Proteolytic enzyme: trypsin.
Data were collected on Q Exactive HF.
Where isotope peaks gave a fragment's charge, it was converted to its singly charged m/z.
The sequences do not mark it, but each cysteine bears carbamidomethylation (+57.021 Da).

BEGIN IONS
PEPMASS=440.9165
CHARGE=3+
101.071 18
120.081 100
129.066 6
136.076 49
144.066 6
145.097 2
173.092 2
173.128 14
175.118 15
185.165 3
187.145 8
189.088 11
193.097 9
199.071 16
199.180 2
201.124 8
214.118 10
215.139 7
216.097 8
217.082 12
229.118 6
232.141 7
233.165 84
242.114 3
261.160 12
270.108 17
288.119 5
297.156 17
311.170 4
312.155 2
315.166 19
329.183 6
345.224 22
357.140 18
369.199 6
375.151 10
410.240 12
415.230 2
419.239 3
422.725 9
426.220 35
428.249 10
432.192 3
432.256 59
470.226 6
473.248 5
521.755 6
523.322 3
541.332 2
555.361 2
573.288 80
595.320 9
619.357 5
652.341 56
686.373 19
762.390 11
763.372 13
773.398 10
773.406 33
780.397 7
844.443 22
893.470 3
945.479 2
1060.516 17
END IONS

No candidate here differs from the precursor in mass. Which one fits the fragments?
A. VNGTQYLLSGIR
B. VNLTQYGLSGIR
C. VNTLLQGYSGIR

(C)
The number of matched b and y ions is 4 for A, 6 for B and 10 for C.

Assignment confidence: 0.99
Annotation: 175.12: y(1); 345.22: y(3); 432.26: y(4); 595.32: y(5); 652.34: y(6); 780.40: y(7); 214.12: b(2); 315.17: b(3); 428.25: b(4); 541.33: b(5); 415.23: y(4)-NH3; 762.39: y(7)-H2O; 763.37: y(7)-NH3; 297.16: b(3)-H2O; 410.24: b(4)-H2O; 523.32: b(5)-H2O; 311.17: int(NTL-H2O); 329.18: int(NTL); 101.07: immonium Q; 136.08: immonium Y